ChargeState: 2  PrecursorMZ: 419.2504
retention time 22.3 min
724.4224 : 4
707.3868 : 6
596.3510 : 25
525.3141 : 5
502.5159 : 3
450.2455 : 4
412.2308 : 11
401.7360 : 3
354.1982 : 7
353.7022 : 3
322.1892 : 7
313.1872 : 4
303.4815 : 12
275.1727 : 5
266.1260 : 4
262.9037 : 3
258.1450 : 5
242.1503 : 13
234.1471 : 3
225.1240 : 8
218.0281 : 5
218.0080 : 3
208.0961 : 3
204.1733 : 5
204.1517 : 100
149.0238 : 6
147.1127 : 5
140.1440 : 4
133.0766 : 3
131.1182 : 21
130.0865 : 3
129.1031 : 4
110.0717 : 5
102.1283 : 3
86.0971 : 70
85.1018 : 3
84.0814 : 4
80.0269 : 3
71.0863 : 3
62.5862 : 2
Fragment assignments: 147.1127 [y(1) +K] | 275.1727 [y(2) +Q] | 412.2308 [y(3) +H] | 525.3141 [y(4) +L] | 596.3510 [y(5) +A] | 242.1503 [b(2) +LQ] | 313.1872 [b(3) +A] | 129.1031 [y(1)-H2O] | 130.0865 [y(1)-NH3] | 258.1450 [y(2)-NH3] | 707.3868 [y(6)-NH3] | 354.1982 [y(6)-NH3++] | 225.1240 [b(2)-NH3] | 266.1260 [internal HQ] | 322.1892 [internal ALH] | 450.2455 [internal QALH] | 84.0814 [immonium K-NH3] | 86.0971 [immonium L/I] | 110.0717 [immonium H]
Candidate: LQALHQK - very high, 99%
PTMs: none | Monoisotopic mass: 836.4868 Da | Share of listed intensity explained: 50% | Bond coverage: 5 of 6 | Protein match: Hsc70Cb, isoform G (Hsp110, M9MSL3) | Residues: 672-678 | Protein's organism: Drosophila melanogaster

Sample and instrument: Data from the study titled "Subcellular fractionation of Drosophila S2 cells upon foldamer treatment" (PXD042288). The sample under study is from Drosophila melanogaster. Conditions of this sample: material: cultured cells; medium: Schneider's Drosophila medium; time: 48 h. The sample was digested using trypsin. Fragmentation: HCD; instrument: Q Exactive HF.